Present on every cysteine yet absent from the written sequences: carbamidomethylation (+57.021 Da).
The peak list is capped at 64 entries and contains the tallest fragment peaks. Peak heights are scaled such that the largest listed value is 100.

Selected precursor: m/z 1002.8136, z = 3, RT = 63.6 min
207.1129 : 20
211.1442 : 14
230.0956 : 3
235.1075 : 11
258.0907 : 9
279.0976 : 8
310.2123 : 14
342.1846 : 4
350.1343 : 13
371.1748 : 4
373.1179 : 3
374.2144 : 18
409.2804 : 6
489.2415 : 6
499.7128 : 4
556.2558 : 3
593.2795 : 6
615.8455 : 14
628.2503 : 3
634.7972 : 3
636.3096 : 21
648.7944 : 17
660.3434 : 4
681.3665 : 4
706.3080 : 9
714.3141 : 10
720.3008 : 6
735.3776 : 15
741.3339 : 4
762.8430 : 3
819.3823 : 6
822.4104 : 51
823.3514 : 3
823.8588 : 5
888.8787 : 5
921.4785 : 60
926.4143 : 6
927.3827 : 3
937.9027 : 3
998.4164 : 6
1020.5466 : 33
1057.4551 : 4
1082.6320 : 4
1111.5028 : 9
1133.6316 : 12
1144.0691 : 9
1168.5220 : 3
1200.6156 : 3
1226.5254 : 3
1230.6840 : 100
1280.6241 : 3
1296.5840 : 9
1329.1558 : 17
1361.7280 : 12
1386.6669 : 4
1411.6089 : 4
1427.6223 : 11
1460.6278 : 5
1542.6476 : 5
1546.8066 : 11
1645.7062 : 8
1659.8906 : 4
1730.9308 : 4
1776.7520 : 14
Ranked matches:
1) AYDPCLSCATHALGQMPLVVSVFDAAGR, probability 0.99
Mods: only the fixed ones
Calculated monoisotopic mass: 3005.4198 Da
Precursor mass error: -0.3 ppm
Explained intensity: 80%
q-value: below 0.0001
Source protein: NAD-reducing hydrogenase HoxS subunit beta (hoxH, P22320)
Species: Cupriavidus necator
Precursor neutral mass: 3005.419 Da
Stretches of unproven order: A1-Y2, S7-H11, G14-Q15, A25-R28
Fragment matches: a2 = 207.1129; internal PL = 211.1442; internal PC-CO = 230.0956; b2 = 235.1075; internal PC = 258.0907; internal YD = 279.0976; internal PLV = 310.2123; internal MPL = 342.1846; b3 = 350.1343; internal PCL = 371.1748; internal DPC = 373.1179; y4 = 374.2144; internal PLVV = 409.2804; y5 = 489.2415; y12²⁺ = 615.8455; y6 = 636.3096; y13²⁺ = 681.3665; b6 = 720.3008; y7 = 735.3776; y8 = 822.4104; b15²⁺ = 823.3514; b15²⁺ iso1 = 823.8588; b16²⁺ = 888.8787; y9 = 921.4785; y10 = 1020.5466; y11 = 1133.6316; y22²⁺ = 1144.0691; y23²⁺ = 1200.6156; y12 = 1230.6840; y24²⁺ = 1280.6241; y25²⁺ = 1329.1558; y13 = 1361.7280; y26²⁺ = 1386.6669; b13 = 1460.6278; y15 = 1546.8066; b15 = 1645.7062; y16 = 1659.8906; y17 = 1730.9308; b16 = 1776.7520

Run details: This one is from Cupriavidus necator H16. The sample: strain: H16 (DSM 428); genome: GCA_000009285.2; material: whole cells; setting: chemostat steady state; medium: minimal medium, ammonium limitation (fructose carbon source); dilution rate: 0.25 per hour. Proteolytic enzyme: trypsin. Setup: Q Exactive HF, HCD.